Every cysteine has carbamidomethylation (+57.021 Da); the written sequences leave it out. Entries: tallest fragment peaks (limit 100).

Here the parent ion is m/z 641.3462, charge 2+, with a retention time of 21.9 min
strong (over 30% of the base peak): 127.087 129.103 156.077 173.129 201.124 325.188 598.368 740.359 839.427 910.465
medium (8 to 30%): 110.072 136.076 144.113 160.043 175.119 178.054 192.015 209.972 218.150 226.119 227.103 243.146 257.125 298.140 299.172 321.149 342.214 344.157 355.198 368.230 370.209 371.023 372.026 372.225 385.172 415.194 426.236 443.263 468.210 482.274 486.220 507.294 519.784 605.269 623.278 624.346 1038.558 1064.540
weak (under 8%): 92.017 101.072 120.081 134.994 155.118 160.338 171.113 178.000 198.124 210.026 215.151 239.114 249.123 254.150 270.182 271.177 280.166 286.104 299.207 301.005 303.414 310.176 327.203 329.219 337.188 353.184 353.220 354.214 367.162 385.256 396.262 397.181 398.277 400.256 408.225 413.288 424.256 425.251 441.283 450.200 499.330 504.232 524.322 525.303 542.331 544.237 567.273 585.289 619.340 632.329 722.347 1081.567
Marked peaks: 156.077 [y1] | 257.125 [y2] | 344.157 [y3] | 415.194 [y4] | 544.237 [y5] | 321.149 [y6^2] | 740.359 [y7] | 839.427 [y8] | 910.465 [y9] | 1081.567 [y10] | 201.124 [b2] | 372.225 [b3] | 443.263 [b4] | 542.331 [b5] | 239.114 [y2-18] | 397.181 [y4-18] | 623.278 [y6-18] | 722.347 [y7-18] | 1064.540 [y10-17] | 354.214 [b3-18] | 355.198 [b3-17] | 425.251 [b4-18] | 426.236 [b4-17] | 524.322 [b5-18] | 525.303 [b5-17] | 173.129 [a2] | 171.113 [internal AV] | 215.151 [internal K(carb)A-28] | 227.103 [internal PE] | 243.146 [internal K(carb)A] | 270.182 [internal AVV] | 271.177 [internal VK(carb)] | 298.140 [internal PEA] | 342.214 [internal VK(carb)A] | 385.172 [internal PEAS] | 441.283 [internal VK(carb)AV] | 486.220 [internal PEAST] | 110.072 [Imm-H]
Possible identities:
  TVK(carb)AVVPEASTH, probability 85%
  (carb)-TVKAVVPEASTH, probability 5%
Modified residues: carbamylation on K3; Molecular formula: C55H92N16O19; Error: +4.2 ppm; Bonds covered: 10 of 11; Observed mass: 1280.678 Da

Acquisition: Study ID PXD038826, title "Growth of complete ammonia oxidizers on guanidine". The material is from Candidatus Nitrospira inopinata. Proteolysis was carried out with trypsin. MS2 spectra: HCD, acquired on Q Exactive HF.